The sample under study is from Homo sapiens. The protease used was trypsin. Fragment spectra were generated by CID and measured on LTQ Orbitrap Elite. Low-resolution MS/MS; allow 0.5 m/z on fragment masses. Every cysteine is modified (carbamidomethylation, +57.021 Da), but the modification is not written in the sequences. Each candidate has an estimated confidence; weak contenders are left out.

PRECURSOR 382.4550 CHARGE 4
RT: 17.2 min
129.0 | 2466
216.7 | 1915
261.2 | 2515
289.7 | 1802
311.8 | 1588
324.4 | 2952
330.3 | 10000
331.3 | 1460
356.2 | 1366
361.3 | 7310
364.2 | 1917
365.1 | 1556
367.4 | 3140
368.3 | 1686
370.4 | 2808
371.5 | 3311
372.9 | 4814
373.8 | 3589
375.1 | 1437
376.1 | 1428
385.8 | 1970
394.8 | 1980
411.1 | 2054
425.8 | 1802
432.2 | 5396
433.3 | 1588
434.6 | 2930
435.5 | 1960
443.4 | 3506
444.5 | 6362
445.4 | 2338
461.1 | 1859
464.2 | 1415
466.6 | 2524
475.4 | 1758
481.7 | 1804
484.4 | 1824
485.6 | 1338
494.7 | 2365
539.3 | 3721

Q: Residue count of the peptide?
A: The peptide has 14 residues.

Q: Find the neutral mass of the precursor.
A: By the relation M = (m/z − 1.00728) × 4, M is 1525.791 Da.

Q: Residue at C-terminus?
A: Lysine [K].

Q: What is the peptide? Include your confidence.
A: HASDKTVEVKPGMK [confident, 99%]

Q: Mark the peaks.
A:
432.2,y4
394.8,y7 2+
444.5,y8 2+
494.7,y9 2+
411.1,b4
539.3,b5
370.4,b7 2+
484.4,b9 2+
361.3,b7-H2O 2+
330.3,y9 3+ or y6 2+
433.3,y4 isotope

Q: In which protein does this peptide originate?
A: Histone acetyltransferase p300 (EP300, Q09472), residues 1327 to 1340.

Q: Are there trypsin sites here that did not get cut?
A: Uncut after K5; total 1.